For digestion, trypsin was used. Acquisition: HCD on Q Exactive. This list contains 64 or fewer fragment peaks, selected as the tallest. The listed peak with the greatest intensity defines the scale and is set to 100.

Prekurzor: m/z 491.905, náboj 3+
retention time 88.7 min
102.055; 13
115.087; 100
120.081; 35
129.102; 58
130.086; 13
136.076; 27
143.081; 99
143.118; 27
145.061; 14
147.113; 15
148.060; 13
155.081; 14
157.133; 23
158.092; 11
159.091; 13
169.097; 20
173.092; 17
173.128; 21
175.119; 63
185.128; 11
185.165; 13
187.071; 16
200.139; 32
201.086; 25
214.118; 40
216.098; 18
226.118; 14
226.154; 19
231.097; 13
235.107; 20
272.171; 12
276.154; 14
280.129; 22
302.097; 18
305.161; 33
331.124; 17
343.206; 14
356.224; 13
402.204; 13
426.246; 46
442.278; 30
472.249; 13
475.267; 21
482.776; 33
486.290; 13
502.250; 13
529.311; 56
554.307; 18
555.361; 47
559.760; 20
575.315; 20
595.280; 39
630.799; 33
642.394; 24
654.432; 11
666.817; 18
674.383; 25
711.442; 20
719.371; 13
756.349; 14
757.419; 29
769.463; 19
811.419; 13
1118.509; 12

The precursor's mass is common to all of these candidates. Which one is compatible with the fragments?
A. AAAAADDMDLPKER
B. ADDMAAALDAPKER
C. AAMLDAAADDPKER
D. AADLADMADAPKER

Select A (AAAAADDMDLPKER). How many b and y ions match? 11 for A, 4 for B, 3 for C and 3 for D.

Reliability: 0.99
Peaks accounted for: 175.119 [y1]; 529.311 [y4]; 642.394 [y5]; 757.419 [y6]; 502.250 [y8(2+)]; 1118.509 [y9]; 559.760 [y9(2+)]; 595.280 [y10(2+)]; 630.799 [y11(2+)]; 143.081 [b2]; 214.118 [b3]; 158.092 [y1-NH3]; 115.087 [a2]; 302.097 [int(ADD)]; 102.055 [imm. E]